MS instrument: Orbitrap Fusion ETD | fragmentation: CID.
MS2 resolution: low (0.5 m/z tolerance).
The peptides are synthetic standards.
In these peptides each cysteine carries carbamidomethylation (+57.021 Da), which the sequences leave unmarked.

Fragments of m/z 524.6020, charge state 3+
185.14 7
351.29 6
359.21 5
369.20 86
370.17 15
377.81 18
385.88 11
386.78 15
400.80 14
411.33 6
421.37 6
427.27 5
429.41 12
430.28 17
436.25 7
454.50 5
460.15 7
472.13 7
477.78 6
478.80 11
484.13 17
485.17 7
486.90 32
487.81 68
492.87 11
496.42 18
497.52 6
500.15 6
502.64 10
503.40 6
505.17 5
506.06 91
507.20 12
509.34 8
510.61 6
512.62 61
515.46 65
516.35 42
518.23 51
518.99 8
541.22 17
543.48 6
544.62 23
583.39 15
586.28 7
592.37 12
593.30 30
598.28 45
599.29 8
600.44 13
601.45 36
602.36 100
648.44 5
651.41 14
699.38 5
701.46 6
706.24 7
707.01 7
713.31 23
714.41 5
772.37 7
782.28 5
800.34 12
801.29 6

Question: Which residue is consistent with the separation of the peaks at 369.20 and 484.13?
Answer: Delta = 114.93; match: aspartate (D) (residue mass 115.03).

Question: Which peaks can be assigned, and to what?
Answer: y3(2+) 185.14; y3 369.20; b7-H2O(2+) 377.81; b7(2+) 386.78; y8(2+) 400.80; b8(2+) 430.28; y9(2+) 436.25; y4 484.13; y4 isotope 485.17; y10(2+) 486.90; b9(2+) 487.81; y5 541.22; y11(2+) 543.48; b11(2+) 544.62; y6 598.28; y6 isotope 599.29; b5 600.44; b12(2+) 602.36; b14(2+) 699.38; b6 701.46; y7 713.31; y7 isotope 714.41; b7 772.37; y8-H2O 782.28; y8 800.34; y8 isotope 801.29

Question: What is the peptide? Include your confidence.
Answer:
  HHLVLTASDGGDPPR	0.99

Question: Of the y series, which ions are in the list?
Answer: y3, y4, y5, y6, y7, y8, y9, y10 and y11.

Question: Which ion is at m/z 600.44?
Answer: At m/z 600.44: b5, corresponding to the first 5 residues (HHLVL), charge 1+.